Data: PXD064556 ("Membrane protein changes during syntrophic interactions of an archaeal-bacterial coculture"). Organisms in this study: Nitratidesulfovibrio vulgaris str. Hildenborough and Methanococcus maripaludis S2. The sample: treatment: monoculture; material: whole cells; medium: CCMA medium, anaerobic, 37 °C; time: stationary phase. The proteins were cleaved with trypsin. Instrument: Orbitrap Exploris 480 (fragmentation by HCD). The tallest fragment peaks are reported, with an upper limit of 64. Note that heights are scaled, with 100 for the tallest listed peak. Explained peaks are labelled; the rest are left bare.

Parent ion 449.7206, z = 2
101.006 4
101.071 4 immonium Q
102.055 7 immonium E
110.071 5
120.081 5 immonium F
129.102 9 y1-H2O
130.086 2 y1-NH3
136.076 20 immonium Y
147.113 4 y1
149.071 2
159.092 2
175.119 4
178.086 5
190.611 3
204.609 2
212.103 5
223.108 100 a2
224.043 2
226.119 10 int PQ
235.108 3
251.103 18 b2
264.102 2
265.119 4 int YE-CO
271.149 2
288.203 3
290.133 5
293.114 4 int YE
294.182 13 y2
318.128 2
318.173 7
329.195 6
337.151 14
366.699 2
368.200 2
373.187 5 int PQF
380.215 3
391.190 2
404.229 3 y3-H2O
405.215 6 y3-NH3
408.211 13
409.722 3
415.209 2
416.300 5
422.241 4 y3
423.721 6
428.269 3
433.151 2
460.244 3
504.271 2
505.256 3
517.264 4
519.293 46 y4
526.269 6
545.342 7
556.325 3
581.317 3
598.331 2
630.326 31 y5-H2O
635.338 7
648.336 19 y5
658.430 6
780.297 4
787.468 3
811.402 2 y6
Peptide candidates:
1. SYEPQFK | 99%
Mods: none | Chemical formula: C42H59N9O13 | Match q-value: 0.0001 | Protein match: Aminotransferase (Subgroup I) (MMP0096, Q6M122) | Protein positions: 135-141 | Neutral mass: 897.427 Da | Order not shown by the fragments: none
Probable second peptide in the scan: RNHLNPNYELEKLR, 4+, precursor 449.75. Ions: 175.119 -> y1, 271.149 -> b2, 288.203 -> y2, 408.211 -> b3, 416.300 -> y3, 545.342 -> y4, 635.338 -> b5, 658.430 -> y5, 787.468 -> y6